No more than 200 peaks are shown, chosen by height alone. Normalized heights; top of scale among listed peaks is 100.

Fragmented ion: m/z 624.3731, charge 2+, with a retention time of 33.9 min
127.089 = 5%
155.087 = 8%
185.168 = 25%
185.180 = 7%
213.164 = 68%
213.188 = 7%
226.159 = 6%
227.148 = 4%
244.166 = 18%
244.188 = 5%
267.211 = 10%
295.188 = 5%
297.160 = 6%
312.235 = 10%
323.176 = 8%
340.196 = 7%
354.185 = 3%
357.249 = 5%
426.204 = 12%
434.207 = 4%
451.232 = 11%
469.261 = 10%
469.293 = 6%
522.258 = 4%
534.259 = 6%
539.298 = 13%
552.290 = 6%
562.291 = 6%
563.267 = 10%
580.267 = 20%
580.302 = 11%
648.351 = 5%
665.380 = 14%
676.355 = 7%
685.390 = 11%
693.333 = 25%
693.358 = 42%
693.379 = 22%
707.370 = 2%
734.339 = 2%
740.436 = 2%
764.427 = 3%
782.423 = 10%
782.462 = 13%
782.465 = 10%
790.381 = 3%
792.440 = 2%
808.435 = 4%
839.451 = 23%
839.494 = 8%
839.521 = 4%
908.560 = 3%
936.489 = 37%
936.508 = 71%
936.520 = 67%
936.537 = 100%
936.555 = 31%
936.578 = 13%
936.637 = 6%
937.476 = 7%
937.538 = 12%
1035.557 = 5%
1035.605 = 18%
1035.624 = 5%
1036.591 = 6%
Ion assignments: 244.166: y2 +PK, 357.249: y3 +I, 685.390: y6 +AQE, 782.423: y7 +P, 839.451: y8 +G, 936.520: y9 +P, 1035.605: y10 +V, 213.164: b2 +VL, 312.235: b3 +V, 226.159: y2-H2O, 227.148: y2-NH3, 469.261: y4-NH3, 764.427: y7-H2O, 185.168: a2, 297.160: internal-PAQ, 323.176: internal-PGPA, 426.204: internal-PAQE, 451.232: internal-PGPAQ, 580.267: internal-PGPAQE
Top candidate: VLVPGPAQEIPK
Confidence in the match: 70%
Close rivals: VIVPGPAQEIPK (prob. 25%)
Precursor neutral mass: 1246.732 Da

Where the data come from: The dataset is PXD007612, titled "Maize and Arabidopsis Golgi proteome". The study covers Arabidopsis thaliana and Zea mays. Protease used: trypsin. The data come from TripleTOF 5600.